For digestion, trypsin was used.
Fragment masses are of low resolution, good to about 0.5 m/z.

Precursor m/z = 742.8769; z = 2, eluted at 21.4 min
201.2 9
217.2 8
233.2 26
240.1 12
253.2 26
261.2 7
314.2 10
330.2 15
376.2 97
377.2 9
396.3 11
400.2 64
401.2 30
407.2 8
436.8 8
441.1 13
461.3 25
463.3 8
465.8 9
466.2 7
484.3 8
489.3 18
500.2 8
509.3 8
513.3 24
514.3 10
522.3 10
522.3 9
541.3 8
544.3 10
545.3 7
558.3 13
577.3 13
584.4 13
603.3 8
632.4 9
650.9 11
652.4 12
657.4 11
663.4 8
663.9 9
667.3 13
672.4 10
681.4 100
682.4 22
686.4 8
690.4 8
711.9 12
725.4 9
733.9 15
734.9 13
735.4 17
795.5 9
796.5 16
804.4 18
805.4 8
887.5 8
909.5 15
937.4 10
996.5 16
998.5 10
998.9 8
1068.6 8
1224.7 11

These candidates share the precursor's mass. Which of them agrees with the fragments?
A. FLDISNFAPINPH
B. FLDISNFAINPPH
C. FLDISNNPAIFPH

C, that is, FLDISNNPAIFPH.

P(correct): 0.99
Ion assignments: {"233.2": "a2", "253.2": "y2", "261.2": "b2", "376.2": "b3", "377.2": "b3 M+1", "400.2": "y3", "461.3": "a4", "489.3": "b4", "513.3": "y4", "514.3": "y4 M+1", "558.3": "b5-18", "584.4": "y5", "672.4": "b6-18", "681.4": "y6", "682.4": "y6 M+1", "690.4": "b6", "733.9": "parent-18^2", "795.5": "y7", "804.4": "b7", "805.4": "b7 M+1", "909.5": "y8", "996.5": "y9", "1068.6": "b10-17", "1224.7": "y11"}